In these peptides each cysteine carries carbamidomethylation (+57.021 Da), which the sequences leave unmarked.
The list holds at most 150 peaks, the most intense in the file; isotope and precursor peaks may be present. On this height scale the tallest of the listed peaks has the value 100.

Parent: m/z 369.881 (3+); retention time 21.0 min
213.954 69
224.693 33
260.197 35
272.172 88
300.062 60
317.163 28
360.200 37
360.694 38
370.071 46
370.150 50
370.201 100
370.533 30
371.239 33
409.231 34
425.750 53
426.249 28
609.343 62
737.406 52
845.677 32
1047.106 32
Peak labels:
  272.172 y(2)
  409.231 y(3)
  609.343 y(4)
  737.406 y(5)
  425.750 y(6) 2+
  360.694 y(5)-NH3 2+
  426.249 y(6) 2+ iso1
Interpretation: GSILQK(lac)HPR
How sure: probable
Mods: lactylation on K6 | Explained intensity: 38% | Backbone bonds with an ion: 5 of 8 | Neutral mass: 1106.621 Da | Residues the ladder does not order: G1-I3, P8-R9

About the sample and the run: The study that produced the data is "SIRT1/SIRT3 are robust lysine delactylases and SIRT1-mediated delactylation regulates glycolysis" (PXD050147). In terms of species, the sample is from Homo sapiens. The study asks whether the sirtuins SIRT1 and SIRT3 remove lysine lactylation (Kla) and which proteins they target. Proteins from wild-type, SIRT1 knockout and SIRT3 knockout HepG2 cells were digested, and lactylated or acetylated peptides were enriched with pan-specific antibodies and quantified. Recorded for this sample: strain: HepG2; material: cells; health: hepatoblastoma; genotype: wild type; extract: lysine lactylation peptide enrichment (pan anti-Kla). Cleaved with trypsin. These are HCD spectra acquired on Q Exactive HF.